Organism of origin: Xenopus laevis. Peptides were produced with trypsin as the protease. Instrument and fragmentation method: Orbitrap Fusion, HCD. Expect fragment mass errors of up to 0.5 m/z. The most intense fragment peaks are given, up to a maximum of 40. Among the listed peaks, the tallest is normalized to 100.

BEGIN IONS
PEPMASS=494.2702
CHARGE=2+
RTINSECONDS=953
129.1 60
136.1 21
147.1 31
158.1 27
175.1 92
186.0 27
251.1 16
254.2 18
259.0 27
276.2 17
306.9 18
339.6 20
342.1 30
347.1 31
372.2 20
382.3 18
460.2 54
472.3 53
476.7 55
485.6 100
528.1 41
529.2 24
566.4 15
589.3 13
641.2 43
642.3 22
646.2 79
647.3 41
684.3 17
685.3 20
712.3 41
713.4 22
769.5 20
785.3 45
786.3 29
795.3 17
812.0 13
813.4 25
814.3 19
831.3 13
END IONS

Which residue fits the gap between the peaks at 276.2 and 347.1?
The interval measures 70.9 and matches alanine (A), residue mass 71.0.

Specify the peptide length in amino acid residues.
Residues: 9.

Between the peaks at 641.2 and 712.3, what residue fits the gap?
It works out to 71.1, which fits alanine (A) (residue mass 71.0).

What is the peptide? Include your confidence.
ANRGEIATR (prob. 0.99)

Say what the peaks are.
a2 or y1-NH3	158.1
y1	175.1
b2	186.0
y2-NH3	259.0
y2	276.2
b3	342.1
y3	347.1
y4	460.2
b5	528.1
y5	589.3
b6	641.2
b6+i	642.3
y6	646.2
y6+i	647.3
a7	684.3
b7	712.3
b7+i	713.4
b8-H2O	795.3
b8	813.4

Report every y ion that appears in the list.
y1, y2, y3, y4, y5 and y6.